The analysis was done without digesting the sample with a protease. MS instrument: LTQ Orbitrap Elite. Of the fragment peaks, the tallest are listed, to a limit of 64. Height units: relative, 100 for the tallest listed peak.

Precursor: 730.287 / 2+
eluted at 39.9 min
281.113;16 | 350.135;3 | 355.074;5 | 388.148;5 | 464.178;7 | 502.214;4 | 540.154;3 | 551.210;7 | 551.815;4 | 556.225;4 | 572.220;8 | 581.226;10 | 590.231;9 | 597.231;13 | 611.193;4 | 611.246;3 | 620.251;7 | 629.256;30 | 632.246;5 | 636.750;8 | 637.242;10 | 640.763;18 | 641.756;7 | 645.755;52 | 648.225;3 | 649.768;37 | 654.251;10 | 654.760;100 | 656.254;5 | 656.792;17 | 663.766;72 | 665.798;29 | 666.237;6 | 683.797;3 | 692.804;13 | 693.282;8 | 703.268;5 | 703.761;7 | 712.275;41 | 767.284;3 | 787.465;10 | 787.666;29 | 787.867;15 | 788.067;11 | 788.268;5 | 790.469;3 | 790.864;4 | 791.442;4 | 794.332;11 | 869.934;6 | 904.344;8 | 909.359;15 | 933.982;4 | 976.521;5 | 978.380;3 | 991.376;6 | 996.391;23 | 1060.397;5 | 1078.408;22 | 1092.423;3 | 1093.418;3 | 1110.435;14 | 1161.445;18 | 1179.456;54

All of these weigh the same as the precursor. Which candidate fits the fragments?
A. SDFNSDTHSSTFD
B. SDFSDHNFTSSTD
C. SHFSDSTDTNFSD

Candidate A: SDFNSDTHSSTFD.

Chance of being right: 99%
Ion assignments:
281.113,y2
350.135,b3
464.178,b4
551.210,b5
556.225,y5
581.226,b11-H2O^2
590.231,b11^2
620.251,y11-H2O^2
629.256,y11^2
648.225,b6-H2O
654.760,b12-H2O^2
663.766,b12^2
666.237,b6
693.282,y6
767.284,b7
794.332,y7
904.344,b8
909.359,y8
978.380,y9-H2O
991.376,b9
996.391,y9
1060.397,b10-H2O
1078.408,b10
1092.423,y10-H2O
1093.418,y10-H2O isotope
1110.435,y10
1161.445,b11-H2O
1179.456,b11